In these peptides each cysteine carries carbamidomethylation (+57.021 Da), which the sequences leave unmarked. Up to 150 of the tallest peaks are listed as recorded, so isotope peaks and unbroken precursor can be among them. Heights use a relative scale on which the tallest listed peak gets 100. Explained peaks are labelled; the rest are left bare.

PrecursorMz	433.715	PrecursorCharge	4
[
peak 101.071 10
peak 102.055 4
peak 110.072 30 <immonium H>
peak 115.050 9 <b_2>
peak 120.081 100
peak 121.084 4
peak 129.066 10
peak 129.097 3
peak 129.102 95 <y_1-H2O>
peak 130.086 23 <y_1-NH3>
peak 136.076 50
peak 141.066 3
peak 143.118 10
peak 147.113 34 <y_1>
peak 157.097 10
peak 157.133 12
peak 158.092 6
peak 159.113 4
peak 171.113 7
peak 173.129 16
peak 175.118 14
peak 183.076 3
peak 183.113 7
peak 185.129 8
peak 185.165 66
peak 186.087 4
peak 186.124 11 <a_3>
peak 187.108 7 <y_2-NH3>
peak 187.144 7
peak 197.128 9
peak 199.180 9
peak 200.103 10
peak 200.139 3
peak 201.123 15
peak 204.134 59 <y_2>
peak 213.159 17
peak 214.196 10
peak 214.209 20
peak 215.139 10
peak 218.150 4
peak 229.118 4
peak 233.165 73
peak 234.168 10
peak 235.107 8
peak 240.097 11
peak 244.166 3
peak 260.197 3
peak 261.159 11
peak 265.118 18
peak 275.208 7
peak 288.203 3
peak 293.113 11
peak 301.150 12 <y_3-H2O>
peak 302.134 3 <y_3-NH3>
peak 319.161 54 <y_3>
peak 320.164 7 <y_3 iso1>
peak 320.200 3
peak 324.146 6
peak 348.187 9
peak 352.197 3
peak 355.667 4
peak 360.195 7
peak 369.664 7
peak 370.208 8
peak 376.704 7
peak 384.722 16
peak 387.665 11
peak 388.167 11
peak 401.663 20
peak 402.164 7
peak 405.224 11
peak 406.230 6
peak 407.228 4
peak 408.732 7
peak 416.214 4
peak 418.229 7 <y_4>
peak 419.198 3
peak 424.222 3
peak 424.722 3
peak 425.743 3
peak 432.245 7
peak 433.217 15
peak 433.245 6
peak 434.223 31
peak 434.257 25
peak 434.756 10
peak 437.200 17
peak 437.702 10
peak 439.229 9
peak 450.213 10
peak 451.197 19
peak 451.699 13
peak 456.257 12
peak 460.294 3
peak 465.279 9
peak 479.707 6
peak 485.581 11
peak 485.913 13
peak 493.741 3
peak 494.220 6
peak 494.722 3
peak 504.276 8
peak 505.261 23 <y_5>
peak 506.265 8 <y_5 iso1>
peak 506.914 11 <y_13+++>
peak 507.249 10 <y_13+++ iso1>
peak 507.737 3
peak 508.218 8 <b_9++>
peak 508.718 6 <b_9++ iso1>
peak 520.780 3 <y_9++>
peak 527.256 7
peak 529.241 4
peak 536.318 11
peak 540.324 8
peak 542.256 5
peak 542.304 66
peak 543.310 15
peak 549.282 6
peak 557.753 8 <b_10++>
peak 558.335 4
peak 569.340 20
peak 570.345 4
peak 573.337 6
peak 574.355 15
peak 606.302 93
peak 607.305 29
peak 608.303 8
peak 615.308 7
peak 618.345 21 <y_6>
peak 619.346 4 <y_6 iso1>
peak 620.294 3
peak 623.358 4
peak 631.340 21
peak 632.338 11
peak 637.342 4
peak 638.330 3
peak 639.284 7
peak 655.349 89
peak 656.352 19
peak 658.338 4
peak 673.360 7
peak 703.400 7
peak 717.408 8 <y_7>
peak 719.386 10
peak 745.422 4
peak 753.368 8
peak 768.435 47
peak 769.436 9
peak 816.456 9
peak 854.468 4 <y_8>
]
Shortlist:
1. GGVGM(+15.99)HHWHVISVN(+0.98)GK, leaning
2. GGVGMHHW(+15.99)HVISVN(+0.98)GK, doubtful
Measured neutral mass: 1730.831 Da

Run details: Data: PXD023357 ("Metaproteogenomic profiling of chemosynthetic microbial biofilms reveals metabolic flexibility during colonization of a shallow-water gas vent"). For digestion, trypsin was used.